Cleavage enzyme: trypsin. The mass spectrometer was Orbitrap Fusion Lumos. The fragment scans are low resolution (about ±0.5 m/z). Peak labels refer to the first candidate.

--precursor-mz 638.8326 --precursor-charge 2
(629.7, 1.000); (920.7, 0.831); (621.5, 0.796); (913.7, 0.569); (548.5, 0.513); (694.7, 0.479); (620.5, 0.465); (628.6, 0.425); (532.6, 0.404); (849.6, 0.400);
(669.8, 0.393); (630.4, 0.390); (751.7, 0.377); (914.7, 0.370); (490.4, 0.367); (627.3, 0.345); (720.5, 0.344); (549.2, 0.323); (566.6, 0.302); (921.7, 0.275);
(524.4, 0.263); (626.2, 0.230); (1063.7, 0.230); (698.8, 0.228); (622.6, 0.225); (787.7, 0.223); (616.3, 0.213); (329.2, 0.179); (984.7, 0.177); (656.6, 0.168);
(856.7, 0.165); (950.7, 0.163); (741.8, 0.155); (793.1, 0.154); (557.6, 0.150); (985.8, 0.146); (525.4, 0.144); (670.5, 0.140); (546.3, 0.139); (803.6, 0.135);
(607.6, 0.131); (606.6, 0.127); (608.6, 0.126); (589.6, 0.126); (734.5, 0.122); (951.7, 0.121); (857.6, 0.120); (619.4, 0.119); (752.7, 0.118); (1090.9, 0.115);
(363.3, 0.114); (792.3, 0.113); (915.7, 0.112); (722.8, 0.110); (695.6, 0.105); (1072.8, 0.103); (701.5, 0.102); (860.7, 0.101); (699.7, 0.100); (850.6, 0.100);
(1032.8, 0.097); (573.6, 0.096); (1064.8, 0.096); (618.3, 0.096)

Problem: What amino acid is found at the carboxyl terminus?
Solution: R = arginine.

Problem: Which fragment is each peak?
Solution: p-H2O(2+) (629.7); y(8) (920.7); y(5) (621.5); y(7) (849.6); y(4) (490.4); y(6) (720.5); y(8) isotope (921.7); y(5) isotope (622.6); b(8) (787.7); b(7) (656.6); b(9)-H2O (856.7); b(6) (557.6); y(11)(2+) (589.6); y(10) (1090.9); y(7) isotope (850.6)

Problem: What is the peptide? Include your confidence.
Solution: VSGIAEVMSIDR
Confidence: almost certain, 99%
Other candidates: none

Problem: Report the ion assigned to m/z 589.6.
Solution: m/z 589.6 is identified as y(11)(2+), representing the last 11 residues (SGIAEVMSIDR), charge 2+.

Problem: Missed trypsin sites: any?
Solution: None present.